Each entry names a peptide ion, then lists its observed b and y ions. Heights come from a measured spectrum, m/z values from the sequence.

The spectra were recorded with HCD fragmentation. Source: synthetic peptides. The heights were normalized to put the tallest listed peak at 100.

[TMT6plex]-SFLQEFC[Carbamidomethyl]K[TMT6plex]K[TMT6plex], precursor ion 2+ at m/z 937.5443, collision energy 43
• 317.202 100 b1
• 376.276 49 y1
• 464.271 92 b2
• 520.820 4 y4^2+
• 577.355 50 b3
• 585.341 2 y5^2+
• 649.371 2 y6^2+
• 705.413 42 b4
• 733.534 16 y2
• 834.456 29 b5
• 893.564 17 y3
• 981.524 8 b6
• 1040.633 15 y4
• 1141.555 5 b7
• 1169.675 7 y5
• 1297.734 4 y6

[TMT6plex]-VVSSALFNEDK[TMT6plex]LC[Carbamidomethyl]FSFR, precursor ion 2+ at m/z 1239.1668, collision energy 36
• 175.119 24 y1
• 329.239 83 b1
• 409.219 7 y3
• 428.307 52 b2
• 515.339 24 b3
• 602.371 34 b4
• 673.408 48 b5
• 716.318 14 y5
• 786.492 41 b6
• 829.403 10 y6
• 846.424 7 y11^2+
• 902.966 7 y12^2+
• 933.561 17 b7
• 961.526 10 b13^2+
• 1025.517 7 y15^2+
• 1075.051 17 y16^2+
• 1078.577 7 b15^2+
• 1176.646 14 b9
• 1186.660 100 y7
• 1291.673 34 b10
• 1301.687 17 y8
• 1691.841 7 y11

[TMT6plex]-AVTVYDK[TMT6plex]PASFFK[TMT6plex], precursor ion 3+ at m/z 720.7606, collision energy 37
• 301.207 38 b1
• 376.276 21 y1
• 400.276 28 b2
• 501.323 26 b3
• 523.344 17 y2
• 600.392 21 b4
• 618.374 30 b7^2+
• 641.900 100 y7^2+
• 666.900 5 b8^2+
• 670.413 11 y3
• 699.413 5 y8^2+
• 702.419 9 b9^2+
• 745.935 7 b10^2+
• 757.445 18 y4
• 763.455 8 b5
• 780.945 12 y9^2+
• 819.469 7 b11^2+
• 828.482 9 y5
• 830.479 7 y10^2+
• 878.482 58 b6
• 881.003 14 y11^2+
• 893.003 4 b12^2+
• 925.534 54 y6
• 930.537 11 y12^2+
• 1235.740 2 b7
• 1282.792 3 y7
• 1397.819 2 y8
• 1560.883 3 y9

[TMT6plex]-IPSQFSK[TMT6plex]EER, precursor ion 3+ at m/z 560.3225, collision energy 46
• 175.119 80 y1
• 217.106 1 y3^2+
• 304.162 56 y2
• 343.254 100 b1
• 395.735 1 y4^2+
• 433.204 5 y3
• 439.251 2 y5^2+
• 440.307 3 b2
• 512.785 3 y6^2+
• 527.339 19 b3
• 576.814 3 y7^2+
• 620.330 9 y8^2+
• 655.398 11 b4
• 668.857 32 y9^2+
• 790.462 3 y4
• 802.466 3 b5
• 877.494 7 y5
• 1024.562 5 y6
• 1152.621 4 y7
• 1239.653 7 y8
• 1336.706 9 y9

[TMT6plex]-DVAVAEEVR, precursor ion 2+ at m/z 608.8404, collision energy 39
• 175.119 53 y1
• 274.187 100 y2
• 345.197 43 b1
• 403.230 15 y3
• 444.266 20 b2
• 515.303 36 b3
• 532.273 2 y4
• 603.310 8 y5
• 614.371 40 b4
• 685.408 26 b5
• 702.378 5 y6
• 773.415 12 y7
• 814.451 25 b6
• 872.484 21 y8
• 943.493 26 b7
• 1042.562 4 b8

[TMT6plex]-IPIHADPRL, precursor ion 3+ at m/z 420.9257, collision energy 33
• 343.254 42 b1
• 345.729 16 b4^2+
• 354.693 5 y6^2+
• 381.247 4 b5^2+
• 385.256 100 y3
• 438.761 33 b6^2+
• 440.307 10 b2
• 553.391 44 b3
• 571.320 4 y5
• 708.379 3 y6

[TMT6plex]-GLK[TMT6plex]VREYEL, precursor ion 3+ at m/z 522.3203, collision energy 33
• 132.102 100 y1
• 261.145 17 y2
• 379.270 92 b3^2+
• 400.276 17 b2
• 428.805 75 b4^2+
• 506.855 25 b5^2+
• 717.429 50 b8^2+

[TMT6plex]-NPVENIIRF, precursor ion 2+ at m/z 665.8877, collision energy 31
• 166.086 2 y1
• 322.187 4 y2
• 344.213 63 b1
• 435.271 2 y3
• 441.266 2 b2
• 540.334 12 b3
• 548.355 2 y4
• 583.348 33 b8^2+
• 662.398 25 y5
• 669.377 25 b4
• 783.420 37 b5
• 791.441 8 y6
• 890.509 4 y7
• 896.504 31 b6
• 987.562 100 y8
• 1009.588 12 b7

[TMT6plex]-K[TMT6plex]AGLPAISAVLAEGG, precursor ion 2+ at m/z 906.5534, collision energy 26
• 262.103 2 y3
• 333.140 2 y4
• 446.225 4 y5
• 545.293 2 y6
• 555.376 7 b7^2+
• 598.892 6 b8^2+
• 634.411 37 b9^2+
• 683.945 100 b10^2+
• 703.362 1 y8
• 740.487 90 b11^2+
• 776.005 73 b12^2+
• 828.571 10 b4
• 840.527 76 b13^2+
• 869.037 20 b14^2+
• 984.536 2 y11
• 996.661 1 b6
• 1109.745 5 b7
• 1196.777 2 b8
• 1267.814 3 b9
• 1366.882 6 b10
• 1479.966 2 b11

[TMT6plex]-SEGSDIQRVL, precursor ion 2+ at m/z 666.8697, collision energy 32
• 446.245 14 b2
• 551.788 86 b8^2+
• 601.322 29 b9^2+
• 628.414 86 y5
• 705.325 100 b5
• 818.409 14 b6

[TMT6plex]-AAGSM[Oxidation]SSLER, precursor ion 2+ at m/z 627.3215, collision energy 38
• 175.119 100 y1
• 301.207 44 b1
• 304.162 4 y2
• 372.244 24 b2
• 417.246 5 y3
• 429.266 12 b3
• 504.278 17 y4
• 516.298 13 b4
• 591.310 21 y5
• 663.333 8 b5
• 750.365 3 b6
• 837.397 11 b7
• 882.399 7 y8
• 950.481 4 b8
• 953.436 5 y9
• 1079.524 5 b9